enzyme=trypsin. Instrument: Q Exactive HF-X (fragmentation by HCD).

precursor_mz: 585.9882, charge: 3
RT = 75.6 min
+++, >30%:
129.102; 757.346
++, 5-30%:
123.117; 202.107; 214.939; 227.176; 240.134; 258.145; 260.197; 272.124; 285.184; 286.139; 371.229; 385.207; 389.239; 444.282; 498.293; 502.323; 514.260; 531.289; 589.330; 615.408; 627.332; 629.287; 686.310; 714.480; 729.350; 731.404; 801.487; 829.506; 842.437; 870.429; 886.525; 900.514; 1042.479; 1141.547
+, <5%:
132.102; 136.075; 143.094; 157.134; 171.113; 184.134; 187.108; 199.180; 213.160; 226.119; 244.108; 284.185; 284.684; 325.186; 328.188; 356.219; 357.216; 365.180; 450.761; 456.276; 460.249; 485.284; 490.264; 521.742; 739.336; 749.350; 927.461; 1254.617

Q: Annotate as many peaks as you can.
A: 132.102 (y1+ +I); 260.197 (y2+ +K); 389.239 (y3+ +E); 502.323 (y4+ +L); 615.408 (y5+ +L); 714.480 (y6+ +V); 829.506 (y7+ +D); 886.525 (y8+ +G); 514.260 (b4+); 629.287 (b5+ +D); 686.310 (b6+ +G); 757.346 (b7+ +A); 870.429 (b8+ +L); 927.461 (b9+ +G); 1042.479 (b10+ +D); 521.742 (b10++); 1141.547 (b11+ +V); 371.229 (y3-H2O+); 739.336 (b7-H2O+); 729.350 (a7+); 842.437 (a8+); 171.113 (internal LG); 199.180 (internal LL-CO); 213.160 (internal VL); 227.176 (internal LL); 240.134 (internal EK-H2O); 258.145 (internal EK); 272.124 (internal GDV); 286.139 (internal LGD); 328.188 (internal DVL); 356.219 (internal LLE); 385.207 (internal LGDV)

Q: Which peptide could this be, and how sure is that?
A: LREDDGALGDVLLEKI, 99%

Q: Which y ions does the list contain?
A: y1, y2, y3, y4, y5, y6, y7 and y8.

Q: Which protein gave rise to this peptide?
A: Uncharacterized protein (Esi_0346_0010, D7FYK1), residues 19 to 34.